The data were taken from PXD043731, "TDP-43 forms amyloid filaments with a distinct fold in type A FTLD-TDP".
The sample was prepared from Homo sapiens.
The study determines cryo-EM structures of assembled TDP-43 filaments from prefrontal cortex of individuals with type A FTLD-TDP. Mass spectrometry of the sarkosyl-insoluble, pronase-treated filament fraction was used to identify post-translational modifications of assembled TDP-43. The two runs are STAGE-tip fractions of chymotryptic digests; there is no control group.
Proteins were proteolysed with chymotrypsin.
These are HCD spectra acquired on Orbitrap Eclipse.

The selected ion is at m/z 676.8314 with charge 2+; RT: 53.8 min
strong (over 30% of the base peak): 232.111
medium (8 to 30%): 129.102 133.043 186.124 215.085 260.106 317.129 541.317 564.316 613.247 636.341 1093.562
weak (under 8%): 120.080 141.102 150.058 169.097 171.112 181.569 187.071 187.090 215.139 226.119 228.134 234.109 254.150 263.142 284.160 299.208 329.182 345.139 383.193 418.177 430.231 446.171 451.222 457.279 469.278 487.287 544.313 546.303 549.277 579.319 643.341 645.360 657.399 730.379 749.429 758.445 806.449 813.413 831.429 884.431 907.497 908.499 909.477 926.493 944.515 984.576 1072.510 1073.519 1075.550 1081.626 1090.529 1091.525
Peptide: C[Carbamidomethyl]VGETGIGKSTLM - 0.50; else C[Carbamidomethyl]VGETGLGKSTLM - 0.50
The I/L forms fit the peaks equally well.
Observed mass: 1351.648 Da
Labelled peaks for the first candidate: 133.043: a1; 150.058: y1; 171.112: internal GI; 186.124: internal GK; 187.071: internal GE; 215.139: internal TL; 228.134: internal GIG; 232.111: a2; 260.106: b2; 263.142: y2; 299.208: internal IGK; 317.129: b3; 329.182: internal TGIG; 345.139: internal GETG; 418.177: a4; 446.171: b4; 451.222: y4; 579.319: y5; 636.341: y6; 749.429: y7; 806.449: y8; 884.431: b9-H2O; 907.497: y9; 908.499: y9 iso1; 1072.510: b11-H2O; 1073.519: b11-H2O iso1; 1075.550: y11-H2O; 1090.529: b11; 1091.525: b11 iso1; 1093.562: y11